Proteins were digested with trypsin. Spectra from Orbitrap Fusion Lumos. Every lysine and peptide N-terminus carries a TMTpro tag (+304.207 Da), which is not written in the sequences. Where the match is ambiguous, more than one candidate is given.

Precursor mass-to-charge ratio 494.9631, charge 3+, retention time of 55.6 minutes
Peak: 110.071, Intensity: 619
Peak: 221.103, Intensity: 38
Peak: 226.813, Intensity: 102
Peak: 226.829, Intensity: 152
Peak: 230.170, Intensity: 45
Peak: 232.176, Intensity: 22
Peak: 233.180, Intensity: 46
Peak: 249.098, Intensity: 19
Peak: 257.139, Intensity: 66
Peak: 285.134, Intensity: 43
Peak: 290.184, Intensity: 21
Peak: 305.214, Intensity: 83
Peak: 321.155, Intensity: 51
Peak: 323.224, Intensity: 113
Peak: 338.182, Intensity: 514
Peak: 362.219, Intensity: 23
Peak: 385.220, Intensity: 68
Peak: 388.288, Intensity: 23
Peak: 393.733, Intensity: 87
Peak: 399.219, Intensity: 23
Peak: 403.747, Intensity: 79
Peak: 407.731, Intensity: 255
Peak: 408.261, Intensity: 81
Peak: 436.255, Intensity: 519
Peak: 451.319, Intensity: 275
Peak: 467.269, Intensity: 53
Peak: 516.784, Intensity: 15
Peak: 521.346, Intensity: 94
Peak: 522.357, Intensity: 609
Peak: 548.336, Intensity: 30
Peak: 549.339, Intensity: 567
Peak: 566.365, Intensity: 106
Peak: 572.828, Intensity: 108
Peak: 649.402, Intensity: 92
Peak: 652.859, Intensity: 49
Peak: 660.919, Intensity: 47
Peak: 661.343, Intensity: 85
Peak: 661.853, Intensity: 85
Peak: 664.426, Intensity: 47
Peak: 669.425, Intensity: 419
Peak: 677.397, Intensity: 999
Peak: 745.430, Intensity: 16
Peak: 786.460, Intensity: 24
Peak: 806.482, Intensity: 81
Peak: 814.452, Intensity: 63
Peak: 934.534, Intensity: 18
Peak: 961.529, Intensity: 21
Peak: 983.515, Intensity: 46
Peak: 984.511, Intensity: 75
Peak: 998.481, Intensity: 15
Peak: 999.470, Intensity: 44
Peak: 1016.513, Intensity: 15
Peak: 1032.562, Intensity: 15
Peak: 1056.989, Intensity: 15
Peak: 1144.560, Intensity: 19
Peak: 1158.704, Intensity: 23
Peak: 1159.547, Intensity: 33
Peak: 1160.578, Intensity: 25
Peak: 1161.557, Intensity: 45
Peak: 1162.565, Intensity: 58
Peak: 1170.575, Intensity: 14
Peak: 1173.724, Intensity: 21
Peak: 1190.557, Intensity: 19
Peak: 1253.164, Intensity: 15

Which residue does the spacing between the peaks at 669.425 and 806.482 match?
Peak-to-peak difference 137.057; matches histidine (H), residue mass 137.059.

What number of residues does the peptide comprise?
7 amino acid residues.

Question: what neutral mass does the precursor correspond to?
With 1.00728 as the proton mass, (m/z − 1.00728) × 3 = 1481.867 Da.

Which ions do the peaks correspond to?
677.397 (b3+), 110.071 (immonium H), 522.357 (y2+), 549.339 (b2+), 436.255 (b1+), 669.425 (y3+), 451.319 (y1+), 407.731 (b4++), 521.346 (a2+), 649.402 (a3+), 305.214 (intact tag), 408.261 (a1+), 806.482 (y4+), 403.747 (y4++), 257.139 (int HF-CO), 814.452 (b4+), 285.134 (int HF), 786.460 (a4+), 399.219 (b4-NH3++), 961.529 (b5+), 934.534 (y5+), 516.784 (b6++), 1032.562 (b6+)

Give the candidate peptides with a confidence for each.
- MIQHFAK - confident